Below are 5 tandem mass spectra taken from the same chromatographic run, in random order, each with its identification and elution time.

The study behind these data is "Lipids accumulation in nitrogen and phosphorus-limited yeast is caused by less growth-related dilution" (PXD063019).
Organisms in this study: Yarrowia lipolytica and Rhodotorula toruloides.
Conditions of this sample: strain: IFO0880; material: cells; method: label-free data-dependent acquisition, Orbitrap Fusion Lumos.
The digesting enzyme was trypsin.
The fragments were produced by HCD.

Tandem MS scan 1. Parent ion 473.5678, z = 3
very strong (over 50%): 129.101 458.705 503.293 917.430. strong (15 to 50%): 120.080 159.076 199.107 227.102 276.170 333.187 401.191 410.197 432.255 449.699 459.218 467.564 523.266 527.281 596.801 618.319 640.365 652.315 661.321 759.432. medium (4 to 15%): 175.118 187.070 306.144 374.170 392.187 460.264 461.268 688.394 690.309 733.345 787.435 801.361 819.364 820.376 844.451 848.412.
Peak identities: 120.08 -> F immonium, 159.08 -> internal AS, 175.12 -> y1, 187.07 -> internal DA, 199.11 -> a2, 227.10 -> b2, 276.17 -> internal FK, 333.19 -> y3, 374.17 -> b3, 392.19 -> b7-H2O++, 401.19 -> b7++, 432.26 -> y4, 449.70 -> b8-H2O++, 458.71 -> b8++, 459.22 -> y9++, 467.56 -> precursor-H2O+++, 503.29 -> y5, 523.27 -> y10++, 596.80 -> y11++, 618.32 -> y6, 652.32 -> y12-H2O++, 661.32 -> y12++, 733.35 -> y7, 820.38 -> y8, 917.43 -> y9
Candidates, best first:
1. PEFKPSDDAVASR 0.99
RT (min): 46.1

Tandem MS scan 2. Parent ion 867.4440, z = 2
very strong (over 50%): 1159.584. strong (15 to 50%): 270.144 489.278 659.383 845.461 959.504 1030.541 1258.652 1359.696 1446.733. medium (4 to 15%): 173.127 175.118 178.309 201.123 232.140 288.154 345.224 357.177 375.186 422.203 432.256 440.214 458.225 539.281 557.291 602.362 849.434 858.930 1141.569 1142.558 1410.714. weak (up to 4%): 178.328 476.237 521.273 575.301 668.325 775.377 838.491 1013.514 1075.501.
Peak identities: 173.13 -> internal SL-CO, 175.12 -> y1, 201.12 -> internal SL, 232.14 -> y2, 270.14 -> b3-H2O, 288.15 -> b3, 345.22 -> y3, 357.18 -> b4-H2O, 375.19 -> b4, 432.26 -> y4, 458.23 -> b5-H2O, 476.24 -> b5, 489.28 -> y5, 557.29 -> b6-H2O, 575.30 -> b6, 602.36 -> y6, 659.38 -> y7, 775.38 -> b8, 845.46 -> y8, 858.93 -> precursor-NH3++, 959.50 -> y9, 1013.51 -> y10-NH3, 1030.54 -> y10, 1075.50 -> b10, 1141.57 -> y11-H2O, 1142.56 -> y11-NH3, 1159.58 -> y11, 1258.65 -> y12, 1359.70 -> y13, 1446.73 -> y14
Candidates, best first:
1. SSLSTVEANWGLGSLGR 0.99
RT (min): 75.2

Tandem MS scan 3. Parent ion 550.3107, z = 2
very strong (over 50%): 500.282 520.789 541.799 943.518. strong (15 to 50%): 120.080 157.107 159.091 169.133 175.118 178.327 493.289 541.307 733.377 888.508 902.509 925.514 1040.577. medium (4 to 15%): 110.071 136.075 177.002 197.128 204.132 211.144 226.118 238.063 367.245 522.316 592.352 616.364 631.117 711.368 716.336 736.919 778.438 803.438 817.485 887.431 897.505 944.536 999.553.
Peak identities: 120.08 -> F immonium, 157.11 -> y1-H2O, 159.09 -> W immonium, 175.12 -> y1, 211.14 -> internal PI, 226.12 -> internal PQ, 367.25 -> b3, 541.31 -> precursor-H2O++, 541.80 -> precursor-NH3++, 592.35 -> b5, 733.38 -> y5, 778.44 -> b6, 897.51 -> a7, 925.51 -> b7, 943.52 -> y7
Candidates, best first:
1. RPIPQWFR 0.95
RT (min): 51.3

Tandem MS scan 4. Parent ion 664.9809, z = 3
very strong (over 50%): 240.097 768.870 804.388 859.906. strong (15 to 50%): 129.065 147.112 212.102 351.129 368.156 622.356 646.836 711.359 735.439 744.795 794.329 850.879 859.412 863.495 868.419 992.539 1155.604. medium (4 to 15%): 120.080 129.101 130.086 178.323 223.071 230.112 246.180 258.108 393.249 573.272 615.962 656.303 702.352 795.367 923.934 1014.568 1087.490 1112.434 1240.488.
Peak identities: 120.08 -> F immonium, 129.10 -> y1-H2O, 130.09 -> y1-NH3, 147.11 -> y1, 230.11 -> a2, 240.10 -> b2-H2O, 246.18 -> y2, 258.11 -> b2, 368.16 -> b3-H2O, 393.25 -> y3, 622.36 -> y5, 646.84 -> y10++, 702.35 -> y11-H2O++, 711.36 -> y11++, 735.44 -> y6, 768.87 -> y12++, 804.39 -> y13++, 859.41 -> y14-H2O++, 859.91 -> y14-NH3++, 863.50 -> y7, 868.42 -> y14++, 992.54 -> y8, 1112.43 -> b9-H2O, 1155.60 -> y9, 1240.49 -> b10-H2O
Candidates, best first:
1. EQQADEHYQ[Deamidated]QITQFVK 0.98
RT (min): 54.1

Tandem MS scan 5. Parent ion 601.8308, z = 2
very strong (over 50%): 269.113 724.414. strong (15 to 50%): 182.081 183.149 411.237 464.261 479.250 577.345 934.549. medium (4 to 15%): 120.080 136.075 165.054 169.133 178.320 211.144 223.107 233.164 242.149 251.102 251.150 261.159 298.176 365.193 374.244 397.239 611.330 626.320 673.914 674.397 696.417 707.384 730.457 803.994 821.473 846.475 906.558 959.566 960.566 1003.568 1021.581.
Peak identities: 120.08 -> F immonium, 136.08 -> Y immonium, 182.08 -> y1, 183.15 -> internal PI-CO, 211.14 -> internal PI, 233.16 -> internal LF-CO, 251.10 -> y2-H2O, 251.15 -> b2, 261.16 -> internal LF, 269.11 -> y2, 298.18 -> internal PIS, 365.19 -> b3, 411.24 -> b7++, 464.26 -> b4, 479.25 -> y4, 577.35 -> b5, 626.32 -> y5, 696.42 -> a6, 707.38 -> b6-NH3, 724.41 -> b6, 821.47 -> b7, 906.56 -> a8, 934.55 -> b8, 1003.57 -> b9-H2O, 1021.58 -> b9
Candidates, best first:
1. LHNVLFPISY 0.99
RT (min): 79.5